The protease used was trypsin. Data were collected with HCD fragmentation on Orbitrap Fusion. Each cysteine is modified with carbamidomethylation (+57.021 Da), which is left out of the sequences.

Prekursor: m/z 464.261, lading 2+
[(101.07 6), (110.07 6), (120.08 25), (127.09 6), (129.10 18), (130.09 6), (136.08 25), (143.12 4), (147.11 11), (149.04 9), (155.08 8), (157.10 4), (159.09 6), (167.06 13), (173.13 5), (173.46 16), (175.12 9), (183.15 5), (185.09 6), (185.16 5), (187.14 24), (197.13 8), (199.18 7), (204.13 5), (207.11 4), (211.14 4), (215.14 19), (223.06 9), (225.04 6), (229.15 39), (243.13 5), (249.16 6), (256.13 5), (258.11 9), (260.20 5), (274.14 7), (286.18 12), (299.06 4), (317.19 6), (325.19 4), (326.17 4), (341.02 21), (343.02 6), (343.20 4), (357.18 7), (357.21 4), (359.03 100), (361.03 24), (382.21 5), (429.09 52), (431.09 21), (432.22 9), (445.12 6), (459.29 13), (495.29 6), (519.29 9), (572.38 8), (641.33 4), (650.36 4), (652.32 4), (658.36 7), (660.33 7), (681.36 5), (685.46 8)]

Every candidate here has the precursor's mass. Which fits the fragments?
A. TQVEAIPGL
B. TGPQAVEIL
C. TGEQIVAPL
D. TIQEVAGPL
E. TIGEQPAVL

TIQEVAGPL, candidate D.

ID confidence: near certain, 99%
Marked peaks: Imm-Q at 101.07, a2 at 187.14, b2-18 at 197.13, y2-18 at 211.14, b2 at 215.14, y2 at 229.15, y3 at 286.18, b3-18 at 325.19, b3-17 at 326.17, b3 at 343.20, y4 at 357.21, b7-18 at 681.36